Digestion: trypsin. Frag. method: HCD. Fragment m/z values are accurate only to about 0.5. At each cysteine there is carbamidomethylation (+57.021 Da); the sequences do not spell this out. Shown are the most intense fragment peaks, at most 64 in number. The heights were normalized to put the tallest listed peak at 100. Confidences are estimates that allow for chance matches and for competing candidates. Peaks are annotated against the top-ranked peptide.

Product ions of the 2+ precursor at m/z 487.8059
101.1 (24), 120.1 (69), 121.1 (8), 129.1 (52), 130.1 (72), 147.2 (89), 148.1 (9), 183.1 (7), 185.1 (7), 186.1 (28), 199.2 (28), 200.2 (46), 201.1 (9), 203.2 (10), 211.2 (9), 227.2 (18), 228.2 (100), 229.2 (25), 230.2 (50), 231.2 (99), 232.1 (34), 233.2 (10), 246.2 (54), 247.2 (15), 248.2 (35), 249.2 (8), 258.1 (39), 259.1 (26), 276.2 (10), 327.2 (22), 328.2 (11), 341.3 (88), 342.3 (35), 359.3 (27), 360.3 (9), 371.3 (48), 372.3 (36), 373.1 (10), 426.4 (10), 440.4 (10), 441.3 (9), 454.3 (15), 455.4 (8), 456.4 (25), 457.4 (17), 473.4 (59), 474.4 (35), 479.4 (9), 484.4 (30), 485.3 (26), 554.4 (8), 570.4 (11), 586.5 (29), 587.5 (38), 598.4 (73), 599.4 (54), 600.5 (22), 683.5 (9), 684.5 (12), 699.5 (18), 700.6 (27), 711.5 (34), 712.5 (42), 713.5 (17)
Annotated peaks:
101.1 a1
120.1 immonium F
129.1 y1-H2O
147.2 y1
228.2 y2-H2O
246.2 y2
248.2 a2
258.1 b2-H2O
276.2 b2
341.3 y3-H2O
359.3 y3
360.3 y3 iso1
371.3 b3-H2O
473.4 y4
586.5 y5
699.5 y6
Candidates, best first:
1. QFLINLVK 99%
Modifications: none | Formula: C47H79N11O11 | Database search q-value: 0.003 | Observed mass: 973.597 Da | Order taken from the database: Q1-F2